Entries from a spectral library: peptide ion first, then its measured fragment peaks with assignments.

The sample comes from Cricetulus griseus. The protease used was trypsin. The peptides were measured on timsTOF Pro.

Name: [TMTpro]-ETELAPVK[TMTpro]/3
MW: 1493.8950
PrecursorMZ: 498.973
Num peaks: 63
101.028 24
103.053 20
110.069 92
112.069 19
117.073 12
119.064 20
121.092 15
136.073 83
141.097 40
158.096 14
169.136 26
173.152 22
203.112 48
207.642 13
239.147 85
243.126 26
249.134 14
253.244 999
257.255 873
259.264 913
261.270 962
263.276 973
265.282 948
293.203 21
295.202 22
299.153 31
305.216 23 tag ion
323.186 13
349.219 37
351.306 19
357.332 29
378.266 24
388.288 16
406.262 67 a1
419.259 25
430.211 14
433.268 17
434.259 125 b1
451.319 203 y1
489.291 11
491.281 44
507.306 33 a2
517.298 67 b2-H2O
534.312 38
535.303 151 b2
549.382 20
550.388 129 y2
567.301 14
577.367 11
591.344 12
602.385 12
620.338 34
636.353 127 a3
646.332 26 b3-H2O
647.446 90 y3
663.383 20
664.344 430 b3
677.371 25
713.316 13
723.472 19
724.434 11
749.430 32 a4
777.430 61 b4
Match confidence: 0.99

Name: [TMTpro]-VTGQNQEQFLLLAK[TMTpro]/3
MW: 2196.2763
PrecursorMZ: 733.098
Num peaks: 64
101.075 51
110.069 35
120.079 480 imm(F)
141.094 71
147.110 40
149.072 52
173.148 98
178.095 37
199.173 44
203.048 103
226.083 64
229.104 52
243.115 40
251.250 794
253.243 704
257.254 999
261.268 950
263.274 944
265.101 66
265.284 836
305.211 49
317.148 36
349.280 32
351.190 34
355.132 58
369.142 35
391.231 38
404.285 203 b1
406.186 36
423.718 35
451.319 229 y1
458.737 56
505.323 74 b2
522.356 416 y2
534.198 32
556.290 34
562.354 83 b3
565.314 36
569.781 43
595.303 82
635.443 435 y3
690.046 34
690.410 294 b4
730.511 32 y4-H2O
743.292 32
748.524 377 y4
786.436 35 b5-H2O
804.461 203 b5
861.613 57 y5
915.490 38 b6-NH3
932.508 265 b6
999.500 55
1028.500 95
1033.560 38 a7
1044.530 195 b7-NH3
1061.554 388 b7
1079.607 44
1172.600 153 b8-NH3
1189.614 117 b8
1318.685 73 b9-H2O
1336.676 361 b9
1819.871 37
1899.519 38
2178.617 40
Match confidence: 0.99

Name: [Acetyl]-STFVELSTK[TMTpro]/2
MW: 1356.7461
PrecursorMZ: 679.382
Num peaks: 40
104.059 12
112.041 23
120.082 999 imm(F)
125.072 41
153.067 110
169.065 11
195.077 49
205.104 34
213.088 58 b2-H2O
221.130 26
231.104 12
251.249 221
255.250 280
259.263 255
261.270 251
265.284 260
267.290 273
315.154 15
333.168 24
335.168 11
341.147 11
350.171 18 a3
360.157 46 b3-H2O
369.178 13
378.166 47 b3
380.171 29
391.154 16
429.260 12
451.321 51 y1
477.234 45 b4
552.367 59 y2
603.374 11
639.398 89 y3
640.401 144
752.482 27 y4
753.485 83
757.330 60
881.523 17 y5
882.530 70
982.597 12
Match confidence: 0.99

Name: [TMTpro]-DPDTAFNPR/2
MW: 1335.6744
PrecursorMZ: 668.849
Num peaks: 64
120.081 452 imm(F)
125.073 59
140.083 157
144.070 50
155.078 32
158.089 122
168.074 52
175.120 171 y1
177.071 27
185.093 201
191.112 31
205.106 38
213.088 139
214.095 34
223.096 76
227.080 63
229.141 58
231.113 131
237.126 36
253.242 709
255.146 30 y2-NH3
255.250 724
259.262 807
261.270 791
265.283 787
272.172 24 y2
289.176 168
314.142 38
320.180 38
333.160 124
341.142 48
345.165 37
363.126 41
369.202 44
377.171 34
385.176 25
386.189 35
389.148 23
420.243 156 b1
464.175 24
504.240 46
532.242 32 int(PDTAF)
534.279 31
585.239 22
604.324 42 y5
632.326 90 b3
661.345 39
705.365 436 y6
715.355 79 b4-H2O
733.366 37 b4
776.421 59
804.405 71 b5
900.424 28 y8-NH3
917.447 999 y8
951.465 26 b6
1066.524 25
1123.515 27
1163.539 36
1175.545 102
1178.551 35
1179.564 134
1182.579 40
1291.556 58
1336.678 320 precursor
Match confidence: 0.90

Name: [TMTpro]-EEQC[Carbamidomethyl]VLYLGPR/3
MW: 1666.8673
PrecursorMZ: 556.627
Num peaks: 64
110.069 68
119.044 57
136.077 999 imm(Y)
137.078 78
139.066 48
152.082 83
175.124 66
197.086 30
201.103 47
229.160 72
231.124 84
239.149 99
247.189 53
253.239 880
257.124 86
257.258 765
259.263 558
263.276 688
265.284 551
279.158 151
305.214 53 tag ion
312.171 76 y3-NH3
315.180 118
329.190 47 y3
337.252 53
359.180 43
388.171 79
406.273 65
419.299 39
425.247 75 y4-NH3
429.220 74
434.258 288 b1
442.277 170 y4
461.338 29
463.214 41
519.307 40
535.304 101 a2
546.348 33
563.300 382 b2
580.334 155
588.324 41
589.344 28
595.363 34
605.336 221 y5
661.377 31
663.358 67 a3
675.391 32
679.423 39
691.358 223 b3
700.407 32
718.425 525 y6
742.378 29
760.387 206
810.433 31
817.489 132 y7
823.390 78
834.366 41 b4-NH3
851.401 103
922.458 56 a5
950.459 86 b5
959.546 30
977.383 32
1123.612 57
1161.282 29
Match confidence: 0.99